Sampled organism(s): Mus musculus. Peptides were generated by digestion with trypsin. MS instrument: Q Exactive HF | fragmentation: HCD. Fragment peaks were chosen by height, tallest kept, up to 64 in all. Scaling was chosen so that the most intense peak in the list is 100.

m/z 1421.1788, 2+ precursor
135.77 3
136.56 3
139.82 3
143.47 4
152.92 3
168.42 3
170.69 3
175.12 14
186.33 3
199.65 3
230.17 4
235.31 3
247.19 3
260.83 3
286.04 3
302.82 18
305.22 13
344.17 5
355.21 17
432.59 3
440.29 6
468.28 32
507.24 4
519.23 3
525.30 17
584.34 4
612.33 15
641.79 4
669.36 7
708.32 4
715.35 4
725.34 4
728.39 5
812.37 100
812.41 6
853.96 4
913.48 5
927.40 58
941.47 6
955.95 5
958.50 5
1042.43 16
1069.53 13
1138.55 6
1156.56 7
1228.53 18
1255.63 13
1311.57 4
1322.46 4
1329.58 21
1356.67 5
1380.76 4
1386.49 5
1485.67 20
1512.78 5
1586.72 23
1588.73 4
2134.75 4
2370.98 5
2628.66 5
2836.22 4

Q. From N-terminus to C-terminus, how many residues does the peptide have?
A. It has 24 residues.

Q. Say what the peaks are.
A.
* 175.12 = y1
* 305.22 = whole tag
* 344.17 = y2-NH3
* 440.29 = a1
* 468.28 = b1
* 507.24 = y3-NH3
* 525.30 = b2
* 584.34 = a3
* 612.33 = b3
* 669.36 = b4
* 708.32 = y5-NH3
* 725.34 = y5
* 812.37 = y6
* 913.48 = a7
* 927.40 = y7
* 941.47 = b7
* 1042.43 = y8
* 1069.53 = b8
* 1138.55 = b9-H2O
* 1156.56 = b9
* 1228.53 = y10
* 1255.63 = b10
* 1311.57 = y11-H2O
* 1329.58 = y11
* 1356.67 = b11
* 1485.67 = y13
* 1512.78 = b13
* 1586.72 = y14

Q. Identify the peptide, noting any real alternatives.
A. [+304.2071]-YGSGSGQQSVTGVTSVDDSNSYWR
Est. probability: 99%

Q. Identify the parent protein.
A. Stromal cell-derived factor 2 (Sdf2, Q9DCT5), residues 48 to 71.

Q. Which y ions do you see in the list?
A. y1, y5, y6, y7, y8, y10, y11, y13 and y14.